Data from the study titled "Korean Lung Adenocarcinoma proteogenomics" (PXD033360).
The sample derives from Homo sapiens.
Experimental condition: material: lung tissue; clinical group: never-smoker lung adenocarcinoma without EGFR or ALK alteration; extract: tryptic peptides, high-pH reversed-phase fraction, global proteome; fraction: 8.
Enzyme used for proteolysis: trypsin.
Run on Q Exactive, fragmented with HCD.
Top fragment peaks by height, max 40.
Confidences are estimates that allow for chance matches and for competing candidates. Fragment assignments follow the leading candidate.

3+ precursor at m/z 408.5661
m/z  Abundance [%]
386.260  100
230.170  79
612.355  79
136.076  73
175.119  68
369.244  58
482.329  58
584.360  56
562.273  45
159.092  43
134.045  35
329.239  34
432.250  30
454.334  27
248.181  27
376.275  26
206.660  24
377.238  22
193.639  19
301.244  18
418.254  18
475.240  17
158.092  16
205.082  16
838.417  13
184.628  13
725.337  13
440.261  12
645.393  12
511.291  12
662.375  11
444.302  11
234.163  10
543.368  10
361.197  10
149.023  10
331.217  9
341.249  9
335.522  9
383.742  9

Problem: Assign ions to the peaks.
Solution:
* 175.119 = y1
* 361.197 = y2
* 475.240 = y3
* 562.273 = y4
* 725.337 = y5
* 838.417 = y6
* 193.639 = b1^2
* 432.250 = b5^2
* 158.092 = y1-NH3
* 482.329 = b2-NH3
* 645.393 = b3-NH3
* 136.076 = imm. Y
* 159.092 = imm. W
* 230.170 = whole tag

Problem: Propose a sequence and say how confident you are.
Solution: [TMT6plex]-RLYSNWR (confident)